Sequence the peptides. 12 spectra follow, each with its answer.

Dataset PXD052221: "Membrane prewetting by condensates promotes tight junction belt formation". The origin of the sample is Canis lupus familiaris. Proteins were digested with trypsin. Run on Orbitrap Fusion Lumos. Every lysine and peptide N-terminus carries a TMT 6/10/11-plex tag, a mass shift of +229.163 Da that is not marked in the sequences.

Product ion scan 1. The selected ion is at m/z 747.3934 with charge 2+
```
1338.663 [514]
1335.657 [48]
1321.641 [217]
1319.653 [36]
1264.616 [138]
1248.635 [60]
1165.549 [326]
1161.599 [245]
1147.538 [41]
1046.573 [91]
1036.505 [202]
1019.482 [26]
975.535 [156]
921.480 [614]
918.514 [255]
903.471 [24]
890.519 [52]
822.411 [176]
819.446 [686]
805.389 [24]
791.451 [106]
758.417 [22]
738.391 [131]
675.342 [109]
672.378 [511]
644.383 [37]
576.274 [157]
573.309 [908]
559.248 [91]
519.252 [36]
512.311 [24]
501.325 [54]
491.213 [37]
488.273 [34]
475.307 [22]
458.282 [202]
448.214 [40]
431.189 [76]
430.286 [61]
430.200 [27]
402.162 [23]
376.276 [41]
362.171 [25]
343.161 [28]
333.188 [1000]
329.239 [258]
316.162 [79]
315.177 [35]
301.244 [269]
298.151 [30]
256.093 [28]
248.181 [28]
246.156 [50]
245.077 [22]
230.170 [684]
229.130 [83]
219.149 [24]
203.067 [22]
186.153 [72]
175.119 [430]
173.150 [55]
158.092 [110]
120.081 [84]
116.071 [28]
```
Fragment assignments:
y1+ +R 175.119
y2+ +A 246.156
y3+ +S 333.188
y4+ +D 448.214
y5+ +A 519.252
y6+ +G 576.274
y7+ +V 675.342
y8+ +F 822.411
y9+ +V 921.480
y10+ +D 1036.505
y11+ +E 1165.549
b1+ +V 329.239
b2+ +E 458.282
b3+ +D 573.309
b4+ +V 672.378
b5+ +F 819.446
b6+ +V 918.514
b7+ +G 975.535
b8+ +A 1046.573
b9+ +D 1161.599
b10+ +S 1248.635
y1-NH3+ 158.092
y2-NH3+ 229.130
y3-H2O+ 315.177
y3-NH3+ 316.162
y4-H2O+ 430.200
y4-NH3+ 431.189
y6-NH3+ 559.248
y8-NH3+ 805.389
y9-H2O+ 903.471
y10-NH3+ 1019.482
y11-H2O+ 1147.538
a1+ 301.244
a2+ 430.286
a4+ 644.383
a5+ 791.451
a6+ 890.519
precursor-H2O++ 738.391
int DS 203.067
int ED 245.077
int VGAD 343.161
int DVF 362.171
int EDVF 491.213
imm(F) 120.081
cleaved tag 230.170
Best candidate: VEDVFVGADSAR
Confidence: confident
Modifications: only the fixed ones; Monoisotopic mass: 1492.7725 Da; Bonds covered: 11 of 11; Stretches of unproven order: none

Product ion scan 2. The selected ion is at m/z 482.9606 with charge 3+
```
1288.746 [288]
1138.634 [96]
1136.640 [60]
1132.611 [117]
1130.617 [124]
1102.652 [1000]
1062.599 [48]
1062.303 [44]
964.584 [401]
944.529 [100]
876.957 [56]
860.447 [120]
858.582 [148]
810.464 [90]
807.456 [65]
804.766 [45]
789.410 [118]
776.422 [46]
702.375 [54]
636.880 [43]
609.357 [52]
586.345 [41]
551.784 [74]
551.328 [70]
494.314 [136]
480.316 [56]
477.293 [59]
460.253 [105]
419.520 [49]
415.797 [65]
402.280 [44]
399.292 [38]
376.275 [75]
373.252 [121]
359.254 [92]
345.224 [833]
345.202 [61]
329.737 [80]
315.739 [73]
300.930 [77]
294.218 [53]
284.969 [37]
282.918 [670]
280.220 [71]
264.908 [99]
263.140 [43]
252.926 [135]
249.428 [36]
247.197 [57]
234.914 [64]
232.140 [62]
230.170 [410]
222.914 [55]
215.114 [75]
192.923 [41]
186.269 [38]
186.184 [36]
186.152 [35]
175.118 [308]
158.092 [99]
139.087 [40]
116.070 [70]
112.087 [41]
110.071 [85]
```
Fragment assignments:
y1+ +R 175.118
y2+ +G 232.140
y3+ +L 345.224
y4+ +D 460.253
y6+ +LE 702.375
y7+ +S 789.410
y8+ +A 860.447
b1++ +K 294.218
b2++ +A 329.737
b3++ +S 373.252
b4+ +L 858.582
b5++ +E 494.314
b6+ +D 1102.652
b8++ +LG 636.880
y1-NH3+ 158.092
y2-NH3+ 215.114
imm(R-NH3) 112.087
cleaved tag 230.170
Best candidate: KASLEDLGR
Confidence: confident
Modifications: only the fixed ones; Monoisotopic mass: 1445.8608 Da; Bonds covered: 8 of 8; Protein: Elongation factor Ts, mitochondrial (TSFM, A0A8C0MDT7); Location: 339-347; Stretches of unproven order: none

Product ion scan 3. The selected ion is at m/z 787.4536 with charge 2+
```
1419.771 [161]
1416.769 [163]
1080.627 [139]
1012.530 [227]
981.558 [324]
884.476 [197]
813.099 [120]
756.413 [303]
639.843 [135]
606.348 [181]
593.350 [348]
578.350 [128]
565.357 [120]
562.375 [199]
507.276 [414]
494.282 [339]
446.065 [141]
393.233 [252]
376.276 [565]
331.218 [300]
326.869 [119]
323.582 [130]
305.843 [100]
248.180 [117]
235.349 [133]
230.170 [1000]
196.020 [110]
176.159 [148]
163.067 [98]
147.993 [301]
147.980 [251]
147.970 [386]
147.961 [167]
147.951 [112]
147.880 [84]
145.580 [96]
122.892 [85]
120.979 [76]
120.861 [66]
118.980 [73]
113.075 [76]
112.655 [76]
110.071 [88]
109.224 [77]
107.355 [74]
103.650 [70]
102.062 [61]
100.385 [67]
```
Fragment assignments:
y1+ +K 376.276
y3+ +SV 562.375
y6+ +YQQ 981.558
y7+ +V 1080.627
b1+ +T 331.218
b2+ +Y 494.282
b3+ +V 593.350
b4+ +Y 756.413
b5+ +Q 884.476
b6+ +Q 1012.530
a3+ 565.357
cleaved tag 230.170
Best candidate: TYVYQQSVK
Confidence: confident
Modifications: only the fixed ones; Monoisotopic mass: 1572.8917 Da; Bonds covered: 7 of 8; Protein: CD55 molecule (Cromer blood group) (CD55, A0A8C0NV08); Location: 238-246; Stretches of unproven order: S7-V8

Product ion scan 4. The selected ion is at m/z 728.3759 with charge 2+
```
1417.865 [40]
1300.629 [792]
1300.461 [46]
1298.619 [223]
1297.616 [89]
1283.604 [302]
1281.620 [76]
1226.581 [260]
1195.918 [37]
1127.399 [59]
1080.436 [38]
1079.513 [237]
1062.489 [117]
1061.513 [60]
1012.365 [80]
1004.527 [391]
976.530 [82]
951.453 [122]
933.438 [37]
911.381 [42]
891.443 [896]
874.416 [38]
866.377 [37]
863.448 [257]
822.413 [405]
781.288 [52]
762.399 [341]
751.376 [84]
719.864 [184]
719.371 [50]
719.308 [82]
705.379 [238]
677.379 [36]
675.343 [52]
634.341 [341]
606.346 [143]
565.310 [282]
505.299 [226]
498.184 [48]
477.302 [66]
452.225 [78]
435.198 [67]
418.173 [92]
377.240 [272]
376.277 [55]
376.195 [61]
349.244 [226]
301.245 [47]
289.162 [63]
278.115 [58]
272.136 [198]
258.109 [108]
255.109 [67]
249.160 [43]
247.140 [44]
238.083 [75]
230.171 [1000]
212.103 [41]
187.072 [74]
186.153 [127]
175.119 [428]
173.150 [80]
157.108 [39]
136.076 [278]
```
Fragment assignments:
y1+ +R 175.119
y2+ +N 289.162
y3+ +Y 452.225
y4+ +L 565.310
y6+ +GE 751.376
y6++ 376.195
y7+ +A 822.413
y8+ +E 951.453
y9+ +Q 1079.513
b1+ +F 377.240
b2+ +Q 505.299
b3+ +E 634.341
b4+ +A 705.379
b5+ +G 762.399
b6+ +E 891.443
b7+ +L 1004.527
y1-H2O+ 157.108
y2-NH3+ 272.136
y3-NH3+ 435.198
y8-H2O+ 933.438
y9-H2O+ 1061.513
y9-NH3+ 1062.489
b6-NH3+ 874.416
a1+ 349.244
a2+ 477.302
a3+ 606.346
a4+ 677.379
a6+ 863.448
a7+ 976.530
precursor-H2O++ 719.371
precursor-NH3++ 719.864
int GE 187.072
int QE 258.109
int YN 278.115
imm(Y) 136.076
cleaved tag 230.171
Best candidate: FQEAGELYNR
Confidence: confident
Modifications: only the fixed ones; Monoisotopic mass: 1454.7357 Da; Bonds covered: 9 of 9; Protein: Protein RRP5 homolog (PDCD11, A0A8P0SFM0); Location: 1709-1718; Stretches of unproven order: none

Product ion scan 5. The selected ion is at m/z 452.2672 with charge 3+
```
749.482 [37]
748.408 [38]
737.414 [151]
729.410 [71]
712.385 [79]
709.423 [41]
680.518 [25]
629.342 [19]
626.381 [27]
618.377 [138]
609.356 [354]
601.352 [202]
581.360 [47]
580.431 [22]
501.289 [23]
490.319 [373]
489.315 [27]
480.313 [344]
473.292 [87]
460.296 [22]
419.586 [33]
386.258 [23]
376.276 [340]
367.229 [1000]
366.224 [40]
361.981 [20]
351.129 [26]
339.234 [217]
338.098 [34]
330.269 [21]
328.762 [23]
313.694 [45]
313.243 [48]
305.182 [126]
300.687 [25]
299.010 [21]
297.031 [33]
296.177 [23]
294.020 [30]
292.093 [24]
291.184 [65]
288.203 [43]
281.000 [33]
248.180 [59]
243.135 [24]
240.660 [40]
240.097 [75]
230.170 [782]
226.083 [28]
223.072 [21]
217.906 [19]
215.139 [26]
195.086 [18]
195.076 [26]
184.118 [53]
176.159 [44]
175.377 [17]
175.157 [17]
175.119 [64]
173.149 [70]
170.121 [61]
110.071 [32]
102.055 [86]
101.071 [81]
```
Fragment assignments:
y1+ +K 376.276
y2+ +N 490.319
y3+ +Q 618.377
b1+ +H 367.229
b1++ 184.118
b2+ +L 480.313
b2++ 240.660
b3+ +E 609.356
b3++ 305.182
b4+ +Q 737.414
y2-NH3+ 473.292
y3-NH3+ 601.352
y4-NH3+ 729.410
b3-H2O++ 296.177
a1+ 339.234
a3+ 581.360
a4+ 709.423
int LE-CO 215.139
int LE 243.135
imm(Q) 101.071
imm(E) 102.055
imm(H) 110.071
cleaved tag 230.170
Best candidate: HLEQQNK
Confidence: confident
Modifications: only the fixed ones; Monoisotopic mass: 1353.7770 Da; Bonds covered: 6 of 6; Stretches of unproven order: none

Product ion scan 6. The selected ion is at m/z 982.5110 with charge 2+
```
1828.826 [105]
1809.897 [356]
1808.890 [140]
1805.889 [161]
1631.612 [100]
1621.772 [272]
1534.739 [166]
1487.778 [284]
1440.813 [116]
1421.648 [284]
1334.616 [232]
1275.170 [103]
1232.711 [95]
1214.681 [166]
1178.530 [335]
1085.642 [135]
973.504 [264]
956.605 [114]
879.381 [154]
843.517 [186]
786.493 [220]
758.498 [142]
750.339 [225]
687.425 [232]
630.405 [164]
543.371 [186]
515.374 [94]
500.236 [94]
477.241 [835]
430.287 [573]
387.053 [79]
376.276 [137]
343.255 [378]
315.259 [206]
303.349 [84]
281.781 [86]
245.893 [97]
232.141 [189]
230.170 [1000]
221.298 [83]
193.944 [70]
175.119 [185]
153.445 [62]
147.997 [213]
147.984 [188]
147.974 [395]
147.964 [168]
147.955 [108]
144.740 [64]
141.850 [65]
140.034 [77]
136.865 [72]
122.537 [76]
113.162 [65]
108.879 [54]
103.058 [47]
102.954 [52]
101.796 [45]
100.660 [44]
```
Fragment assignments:
y1+ +R 175.119
y2+ +G 232.141
y5+ +TGS 477.241
y8+ +ASD 750.339
y9+ +E 879.381
y12+ +GLE 1178.530
y14+ +GV 1334.616
y15+ +S 1421.648
y16+ +L 1534.739
y17+ +S 1621.772
b1+ +L 343.255
b2+ +S 430.287
b3+ +L 543.371
b4+ +S 630.405
b5+ +G 687.425
b6+ +V 786.493
b7+ +G 843.517
b8+ +L 956.605
b9+ +E 1085.642
b10+ +E 1214.681
b13+ +ASD 1487.778
a1+ 315.259
a3+ 515.374
a6+ 758.498
precursor-H2O++ 973.504
cleaved tag 230.170
Best candidate: LSLSGVGLEEASDTGSGR
Confidence: confident
Modifications: only the fixed ones; Monoisotopic mass: 1963.0061 Da; Bonds covered: 13 of 17; Protein: Laminin subunit alpha-3 (LAMA3, A0A8C0P419); Location: 1632-1649; Stretches of unproven order: A11-D13, T14-S16

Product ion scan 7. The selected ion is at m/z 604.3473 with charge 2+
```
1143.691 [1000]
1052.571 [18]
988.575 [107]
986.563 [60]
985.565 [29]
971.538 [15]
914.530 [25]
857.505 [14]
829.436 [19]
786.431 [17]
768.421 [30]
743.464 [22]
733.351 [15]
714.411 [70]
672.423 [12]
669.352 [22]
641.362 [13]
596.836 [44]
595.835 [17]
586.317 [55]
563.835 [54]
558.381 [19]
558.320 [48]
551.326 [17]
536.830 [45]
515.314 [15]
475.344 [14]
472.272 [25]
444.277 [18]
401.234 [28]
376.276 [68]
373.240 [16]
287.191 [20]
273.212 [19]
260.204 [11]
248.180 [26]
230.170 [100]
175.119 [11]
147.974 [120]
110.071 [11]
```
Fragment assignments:
y1+ +K 376.276
y2+ +V 475.344
b1+ +G 287.191
b2+ +N 401.234
b3+ +A 472.272
b4+ +N 586.317
b5+ +M[Oxidation] 733.351
y3-CH4SO+ 558.381
y4-CH4SO+ 672.423
y5-CH4SO+ 743.464
y6-CH4SO+ 857.505
b5-CH4SO+ 669.352
b6-CH4SO+ 768.421
a2+ 373.240
a3+ 444.277
a4+ 558.320
precursor-NH3++ 595.835
cleaved tag 230.170
Best candidate: GNANM[Oxidation]VK
Confidence: probable
Modifications: oxidation on M5; Monoisotopic mass: 1206.6796 Da; Bonds covered: 6 of 6; Stretches of unproven order: none

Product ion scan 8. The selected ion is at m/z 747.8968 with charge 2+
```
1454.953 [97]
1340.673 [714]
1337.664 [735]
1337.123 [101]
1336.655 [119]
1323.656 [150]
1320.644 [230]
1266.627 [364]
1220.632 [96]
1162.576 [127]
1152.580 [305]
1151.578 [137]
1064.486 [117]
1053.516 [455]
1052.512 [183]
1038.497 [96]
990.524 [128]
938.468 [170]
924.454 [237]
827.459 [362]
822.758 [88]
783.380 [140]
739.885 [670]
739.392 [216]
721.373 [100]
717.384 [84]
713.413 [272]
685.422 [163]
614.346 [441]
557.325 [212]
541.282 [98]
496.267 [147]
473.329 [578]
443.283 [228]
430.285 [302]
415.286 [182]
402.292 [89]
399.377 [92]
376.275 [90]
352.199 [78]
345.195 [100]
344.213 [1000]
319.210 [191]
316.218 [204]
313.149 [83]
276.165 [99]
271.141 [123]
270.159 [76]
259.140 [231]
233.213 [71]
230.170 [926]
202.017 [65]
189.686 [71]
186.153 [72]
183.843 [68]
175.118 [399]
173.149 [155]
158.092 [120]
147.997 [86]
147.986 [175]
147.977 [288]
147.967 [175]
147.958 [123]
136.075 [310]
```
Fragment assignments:
y1+ +R 175.118
y2+ +T 276.165
y9+ 938.468
y10+ +N 1052.512
y11+ +V 1151.578
b1+ +N 344.213
b2+ +V 443.283
b3+ +N 557.325
b4+ +G 614.346
b5+ +V 713.413
b6+ +N 827.459
b7+ +Y 990.524
y1-NH3+ 158.092
y2-NH3+ 259.140
a1+ 316.218
a2+ 415.286
a5+ 685.422
precursor-NH3++ 739.392
int VNG 271.141
imm(Y) 136.075
cleaved tag 230.170
Best candidate: NVNGVNYASATR
Confidence: confident
Modifications: only the fixed ones; Monoisotopic mass: 1493.7789 Da; Bonds covered: 9 of 11; Stretches of unproven order: A8-A10

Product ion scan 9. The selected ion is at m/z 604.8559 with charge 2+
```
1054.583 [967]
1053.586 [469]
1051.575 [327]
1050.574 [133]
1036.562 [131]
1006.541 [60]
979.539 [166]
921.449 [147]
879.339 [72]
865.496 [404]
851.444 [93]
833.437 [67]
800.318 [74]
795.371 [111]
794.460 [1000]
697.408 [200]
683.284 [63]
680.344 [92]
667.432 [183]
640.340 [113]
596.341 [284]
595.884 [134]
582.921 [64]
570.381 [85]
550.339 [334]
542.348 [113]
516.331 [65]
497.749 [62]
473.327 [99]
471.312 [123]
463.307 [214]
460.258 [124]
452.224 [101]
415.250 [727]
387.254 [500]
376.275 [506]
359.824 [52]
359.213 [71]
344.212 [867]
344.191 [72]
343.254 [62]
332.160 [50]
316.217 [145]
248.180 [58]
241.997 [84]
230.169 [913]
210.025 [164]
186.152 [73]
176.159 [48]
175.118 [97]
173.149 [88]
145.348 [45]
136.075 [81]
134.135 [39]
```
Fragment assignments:
y1+ +K 376.275
y2+ +S 463.307
y3+ +S 550.339
y4+ +F 697.408
y5+ +P 794.460
y6+ +A 865.496
b1+ +N 344.212
b2+ +A 415.250
b6+ 833.437
a1+ 316.217
a2+ 387.254
precursor-NH3++ 596.341
int PFS 332.160
cleaved tag 230.169
Best candidate: NAPFSSK
Confidence: confident
Modifications: only the fixed ones; Monoisotopic mass: 1207.6967 Da; Bonds covered: 6 of 6; Stretches of unproven order: none

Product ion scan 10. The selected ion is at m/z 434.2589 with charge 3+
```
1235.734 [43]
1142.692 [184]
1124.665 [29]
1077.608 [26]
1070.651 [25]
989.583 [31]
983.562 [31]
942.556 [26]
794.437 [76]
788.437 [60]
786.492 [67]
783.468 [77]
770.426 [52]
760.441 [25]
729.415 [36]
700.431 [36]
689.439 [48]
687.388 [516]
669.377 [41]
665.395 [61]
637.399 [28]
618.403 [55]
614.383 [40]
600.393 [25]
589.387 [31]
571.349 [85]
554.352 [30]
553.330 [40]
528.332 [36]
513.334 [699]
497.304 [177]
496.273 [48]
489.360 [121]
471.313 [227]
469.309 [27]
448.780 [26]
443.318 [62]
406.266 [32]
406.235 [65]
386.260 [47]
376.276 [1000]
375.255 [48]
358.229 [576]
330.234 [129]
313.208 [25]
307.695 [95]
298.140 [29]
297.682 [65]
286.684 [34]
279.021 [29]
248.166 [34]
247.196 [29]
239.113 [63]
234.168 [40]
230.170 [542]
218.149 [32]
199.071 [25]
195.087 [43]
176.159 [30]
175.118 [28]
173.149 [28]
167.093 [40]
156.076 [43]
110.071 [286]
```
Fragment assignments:
y1+ +K 376.276
y2+ +H 513.334
y3+ +T 614.383
y3++ 307.695
y4+ +D 729.415
b1+ +Q 358.229
b2+ +I 471.313
b4+ +TD 687.388
b5+ +T 788.437
b3-H2O+ 554.352
b4-H2O+ 669.377
b5-H2O+ 770.426
a1+ 330.234
a2+ 443.318
a5+ 760.441
int TH 239.113
imm(H) 110.071
cleaved tag 230.170
Best candidate: QITDTHK
Confidence: confident
Modifications: only the fixed ones; Monoisotopic mass: 1299.7552 Da; Bonds covered: 6 of 6; Protein: Integrin beta (ITGB4, A0A8C0M6I2); Location: 858-864; Stretches of unproven order: none

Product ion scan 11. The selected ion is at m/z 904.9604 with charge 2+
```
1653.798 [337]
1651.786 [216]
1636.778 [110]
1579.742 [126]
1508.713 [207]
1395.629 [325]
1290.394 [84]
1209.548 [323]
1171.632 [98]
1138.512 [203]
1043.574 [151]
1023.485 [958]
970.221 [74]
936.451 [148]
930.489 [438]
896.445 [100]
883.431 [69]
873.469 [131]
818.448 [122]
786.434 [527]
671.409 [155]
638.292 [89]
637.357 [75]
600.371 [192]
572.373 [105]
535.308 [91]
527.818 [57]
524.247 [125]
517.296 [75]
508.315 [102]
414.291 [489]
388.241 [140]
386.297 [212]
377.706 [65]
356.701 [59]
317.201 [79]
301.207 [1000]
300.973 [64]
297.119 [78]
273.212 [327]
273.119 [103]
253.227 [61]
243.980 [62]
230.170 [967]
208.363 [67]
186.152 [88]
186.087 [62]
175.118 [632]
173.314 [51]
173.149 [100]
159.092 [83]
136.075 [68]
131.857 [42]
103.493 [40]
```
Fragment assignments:
y1+ +R 175.118
y4+ +AYD 524.247
y5+ +N 638.292
y8+ +GIQ 936.451
y9+ +S 1023.485
y10+ +D 1138.512
y11+ +A 1209.548
y12+ +W 1395.629
y13+ +L 1508.713
b1+ +A 301.207
b2+ +L 414.291
b3+ +W 600.371
b4+ +A 671.409
b5+ +D 786.434
b6+ +S 873.469
b7+ +G 930.489
b8+ +I 1043.574
b9+ +Q 1171.632
y2-NH3+ 273.119
a1+ 273.212
a2+ 386.297
a3+ 572.373
precursor-NH3++ 896.445
int NA 186.087
imm(Y) 136.075
imm(W) 159.092
cleaved tag 230.170
Best candidate: ALWADSGIQNAYDR
Confidence: confident
Modifications: only the fixed ones; Monoisotopic mass: 1807.9056 Da; Bonds covered: 11 of 13; Protein: G protein subunit alpha 13 (GNA13, A0A8C0LSB2); Location: 151-164; Stretches of unproven order: A11-D13

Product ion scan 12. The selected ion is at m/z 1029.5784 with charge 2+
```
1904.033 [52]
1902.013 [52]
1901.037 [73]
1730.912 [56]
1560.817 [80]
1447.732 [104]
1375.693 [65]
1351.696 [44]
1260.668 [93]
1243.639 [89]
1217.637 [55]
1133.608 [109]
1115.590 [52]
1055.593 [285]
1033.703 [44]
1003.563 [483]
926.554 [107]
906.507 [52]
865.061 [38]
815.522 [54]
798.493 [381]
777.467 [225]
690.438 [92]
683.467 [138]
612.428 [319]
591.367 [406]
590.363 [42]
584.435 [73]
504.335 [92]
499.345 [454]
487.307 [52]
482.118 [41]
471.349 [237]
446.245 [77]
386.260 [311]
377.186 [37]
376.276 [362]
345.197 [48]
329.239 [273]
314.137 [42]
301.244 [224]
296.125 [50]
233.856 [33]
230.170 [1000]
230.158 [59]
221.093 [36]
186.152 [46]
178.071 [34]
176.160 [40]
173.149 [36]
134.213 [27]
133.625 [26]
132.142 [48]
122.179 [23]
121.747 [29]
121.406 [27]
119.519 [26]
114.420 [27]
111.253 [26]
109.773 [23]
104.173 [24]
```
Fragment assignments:
y1+ +K 376.276
y2+ +Q 504.335
y3+ +S 591.367
y4+ +V 690.438
y5+ +S 777.467
y6+ +E 906.507
y7+ +P 1003.563
y9+ +QE 1260.668
y10+ +D 1375.693
b1+ +V 329.239
b2+ +G 386.260
b3+ +L 499.345
b4+ +L 612.428
b5+ +A 683.467
b6+ +D 798.493
b7+ +Q 926.554
b8+ +E 1055.593
y2-NH3+ 487.307
y9-NH3+ 1243.639
b11-NH3+ 1351.696
a1+ 301.244
a3+ 471.349
a4+ 584.435
int PES-H2O 296.125
int PES 314.137
cleaved tag 230.170
Best candidate: VGLLADQEPESVSQK
Confidence: confident
Modifications: only the fixed ones; Monoisotopic mass: 2057.1410 Da; Bonds covered: 14 of 14; Protein: Rho GTPase-activating protein 29 (ARHGAP29, A0A8I3RYP8); Location: 1000-1014; Stretches of unproven order: none